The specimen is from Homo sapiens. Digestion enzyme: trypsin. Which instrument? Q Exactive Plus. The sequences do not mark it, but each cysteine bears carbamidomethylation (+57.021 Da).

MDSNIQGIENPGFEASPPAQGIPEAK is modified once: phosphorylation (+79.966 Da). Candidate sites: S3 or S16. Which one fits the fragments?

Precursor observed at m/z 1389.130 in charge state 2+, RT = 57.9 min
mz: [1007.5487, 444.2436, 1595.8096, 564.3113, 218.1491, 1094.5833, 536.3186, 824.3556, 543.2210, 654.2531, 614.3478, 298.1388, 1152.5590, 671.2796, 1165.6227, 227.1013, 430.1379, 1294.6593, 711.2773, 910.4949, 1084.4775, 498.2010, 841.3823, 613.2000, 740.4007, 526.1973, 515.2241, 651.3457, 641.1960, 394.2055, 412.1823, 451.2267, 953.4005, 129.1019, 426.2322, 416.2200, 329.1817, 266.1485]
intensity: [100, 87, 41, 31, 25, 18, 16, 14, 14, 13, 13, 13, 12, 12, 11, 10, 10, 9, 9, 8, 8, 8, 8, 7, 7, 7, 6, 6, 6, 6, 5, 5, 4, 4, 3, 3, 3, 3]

ion(s): y11 at 1094.5833, y12 at 1165.6227 and y16 at 1595.8096 | fits: S3 | does not fit: S16. Modification site S3, peptide MDS(+79.97)NIQGIENPGFEASPPAQGIPEAK.

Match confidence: 0.99
Ions assigned: y2 218.1491, y4 444.2436, y6 614.3478, y9 910.4949, y10 1007.5487, y11 1094.5833, y12 1165.6227, y13 1294.6593, y16 1595.8096, b5 641.1960, y1-H2O 129.1019, y3-H2O 329.1817, y4-H2O 426.2322, b4-H3PO4 430.1379, b5-H3PO4 543.2210, b6-H3PO4 671.2796, b8-H3PO4 841.3823, b10-H3PO4 1084.4775, a5 613.2000, int PE 227.1013, int PPA 266.1485, int PEA 298.1388, int PPAQ 394.2055, int PPAQG 451.2267, int PPAQGI 564.3113